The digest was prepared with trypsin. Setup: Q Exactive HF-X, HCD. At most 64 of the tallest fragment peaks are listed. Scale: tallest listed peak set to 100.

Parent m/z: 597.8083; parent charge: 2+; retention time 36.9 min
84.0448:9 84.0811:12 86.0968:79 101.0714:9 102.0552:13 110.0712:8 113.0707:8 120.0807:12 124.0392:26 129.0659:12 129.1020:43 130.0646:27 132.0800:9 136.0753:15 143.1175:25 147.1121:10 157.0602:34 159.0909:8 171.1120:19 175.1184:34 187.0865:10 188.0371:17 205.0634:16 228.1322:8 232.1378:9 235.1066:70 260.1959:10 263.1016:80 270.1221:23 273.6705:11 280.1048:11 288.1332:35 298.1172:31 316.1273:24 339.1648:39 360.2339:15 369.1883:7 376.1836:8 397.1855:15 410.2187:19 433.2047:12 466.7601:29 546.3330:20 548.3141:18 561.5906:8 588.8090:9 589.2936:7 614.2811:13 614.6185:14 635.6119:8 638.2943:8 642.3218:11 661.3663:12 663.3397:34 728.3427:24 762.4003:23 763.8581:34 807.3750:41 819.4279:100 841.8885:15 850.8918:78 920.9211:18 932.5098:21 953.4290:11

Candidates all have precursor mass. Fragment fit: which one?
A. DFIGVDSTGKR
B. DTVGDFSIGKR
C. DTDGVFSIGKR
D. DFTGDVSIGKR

A: DFIGVDSTGKR.

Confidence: secure, 99%
Assigned peaks:
Imm-K-NH3 84.0811
Imm-L/I 86.0968
Imm-F 120.0807
y1 175.1184
a2 235.1066
b2 263.1016
y3 360.2339
b3 376.1836
y8++ 410.2187
b4 433.2047
y9++ 466.7601
y5 548.3141
p-NH3++ 589.2936
y6 663.3397
y7 762.4003
y8 819.4279
y9 932.5098